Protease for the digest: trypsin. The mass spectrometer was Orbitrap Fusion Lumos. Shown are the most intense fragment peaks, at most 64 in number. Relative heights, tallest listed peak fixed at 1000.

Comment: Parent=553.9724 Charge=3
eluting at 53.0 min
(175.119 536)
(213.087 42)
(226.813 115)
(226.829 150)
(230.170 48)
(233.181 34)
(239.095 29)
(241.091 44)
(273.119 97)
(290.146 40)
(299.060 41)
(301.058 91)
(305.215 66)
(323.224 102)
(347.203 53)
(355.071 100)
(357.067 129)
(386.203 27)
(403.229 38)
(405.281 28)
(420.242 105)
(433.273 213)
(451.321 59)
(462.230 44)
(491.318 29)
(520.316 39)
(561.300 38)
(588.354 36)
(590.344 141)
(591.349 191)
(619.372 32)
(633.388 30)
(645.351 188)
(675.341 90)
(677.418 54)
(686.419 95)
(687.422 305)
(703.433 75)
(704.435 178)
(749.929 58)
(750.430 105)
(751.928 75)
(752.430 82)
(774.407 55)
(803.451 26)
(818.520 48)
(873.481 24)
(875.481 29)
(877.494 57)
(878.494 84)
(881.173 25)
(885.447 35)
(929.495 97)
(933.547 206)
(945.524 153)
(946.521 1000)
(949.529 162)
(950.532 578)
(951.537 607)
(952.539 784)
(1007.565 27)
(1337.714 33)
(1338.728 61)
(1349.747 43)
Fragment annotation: y1 (175.119); b1 (433.273); b3 (645.351); y6 (675.341); whole tag (305.215); y7 (774.407); y3 (347.203); y4 (462.230); y5 (561.300); y8-NH3 (885.447); a1 (405.281)
Call: (tmtpro)-QPDIQVNVDATR (0.99)
Modifications: a TMTpro tag on the N-terminus | Molecular formula: C64[13C]7H119N19[15N]2O24 | Measured neutral mass: 1658.895 Da
Further peaks fit a co-eluting peptide: (tmtpro)-DVAIIDR/2 at m/z 553.33, with y2 (290.146); y3 (403.229); b3 (590.344); y6 (686.419); b4 (703.433)